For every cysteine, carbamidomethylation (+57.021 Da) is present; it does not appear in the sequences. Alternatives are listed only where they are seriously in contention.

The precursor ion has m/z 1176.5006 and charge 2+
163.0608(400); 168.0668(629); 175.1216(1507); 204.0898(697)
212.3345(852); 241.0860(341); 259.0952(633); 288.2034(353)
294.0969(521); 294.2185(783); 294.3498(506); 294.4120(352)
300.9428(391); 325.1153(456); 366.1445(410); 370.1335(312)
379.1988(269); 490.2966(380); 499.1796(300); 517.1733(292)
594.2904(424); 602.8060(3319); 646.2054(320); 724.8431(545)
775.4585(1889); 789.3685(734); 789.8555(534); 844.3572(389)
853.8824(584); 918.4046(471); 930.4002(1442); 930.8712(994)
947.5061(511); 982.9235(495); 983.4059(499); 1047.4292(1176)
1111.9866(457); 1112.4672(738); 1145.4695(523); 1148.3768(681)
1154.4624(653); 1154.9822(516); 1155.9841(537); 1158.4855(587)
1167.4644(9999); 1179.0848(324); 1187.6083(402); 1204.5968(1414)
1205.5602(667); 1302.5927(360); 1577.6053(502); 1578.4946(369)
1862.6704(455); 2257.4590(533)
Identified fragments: 175.12 -> y1 | 288.20 -> y2 | 490.30 -> y4 | 775.46 -> y6 | 947.51 -> y8 | 1204.60 -> y10 | 602.81 -> y10²⁺ | 724.84 -> y12²⁺ | 789.37 -> y13²⁺ | 853.88 -> y14²⁺ | 918.40 -> y15²⁺ | 982.92 -> y16²⁺ | 1047.43 -> y17²⁺ | 1111.99 -> y18²⁺ | 259.10 -> b2 | 517.17 -> b4 | 1148.38 -> b9 | 1862.67 -> b15 | 594.29 -> y10-NH3²⁺ | 1302.59 -> y11-NH3 | 241.09 -> b2-H2O | 370.13 -> b3-H2O | 499.18 -> b4-H2O | 1167.46 -> parent-H2O²⁺
Plausible peptides:
- EEEEEEEEDQEGDRETTIR | confident
Elemental formula: C91H142N26O47 | Intensity explained: 62% | Backbone bonds with an ion: 13 of 18 | From protein: Periodic tryptophan protein 2 homolog (PWP2, Q15269) | Location: 240-258 | Measured neutral mass: 2350.987 Da

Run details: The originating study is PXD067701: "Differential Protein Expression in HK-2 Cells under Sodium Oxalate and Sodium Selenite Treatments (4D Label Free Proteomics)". Sample source (organism): Homo sapiens. Conditions of this sample: strain: HK-2; material: cells. Peptides were produced with trypsin as the protease. Spectra were acquired by HCD fragmentation; the instrument was Q Exactive.